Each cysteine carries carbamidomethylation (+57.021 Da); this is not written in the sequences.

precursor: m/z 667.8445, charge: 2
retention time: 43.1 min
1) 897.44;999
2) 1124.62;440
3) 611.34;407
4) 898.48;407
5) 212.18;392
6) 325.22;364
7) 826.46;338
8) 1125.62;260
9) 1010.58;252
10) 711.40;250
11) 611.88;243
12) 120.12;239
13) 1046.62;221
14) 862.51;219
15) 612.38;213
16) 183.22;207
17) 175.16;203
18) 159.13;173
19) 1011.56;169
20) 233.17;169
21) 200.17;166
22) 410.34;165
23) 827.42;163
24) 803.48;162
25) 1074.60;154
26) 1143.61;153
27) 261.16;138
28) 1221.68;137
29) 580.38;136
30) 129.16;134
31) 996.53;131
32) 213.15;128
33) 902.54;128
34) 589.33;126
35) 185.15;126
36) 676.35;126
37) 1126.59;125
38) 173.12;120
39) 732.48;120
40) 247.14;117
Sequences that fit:
  LPNIADMLYER (99%)
Modified residues: none
Theoretical neutral mass: 1333.6700 Da
Backbone bonds with an ion: 8 of 10
Peak annotations: {"y7": 897.44, "y9": 1124.62, "y10++": 611.34, "y7 13C": 898.48, "b3": 325.22, "y6": 826.46, "y9 13C": 1125.62, "y8": 1010.58, "y5": 711.40, "a2": 183.22, "y1": 175.16, "y8 13C": 1011.56, "a4": 410.34, "y6 13C": 827.42, "b10-NH3": 1143.61, "y10": 1221.68, "y4": 580.38}

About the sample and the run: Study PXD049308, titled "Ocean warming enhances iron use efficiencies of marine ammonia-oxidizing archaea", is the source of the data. Organism(s): Nitrosopumilus maritimus SCM1. Conditions of this sample: strain: SCM1; material: whole cells; medium: trace metal clean medium with 1 mM ammonia. Digestion: trypsin. Acquired on Orbitrap Fusion. Low-resolution MS/MS; allow 0.5 m/z on fragment masses.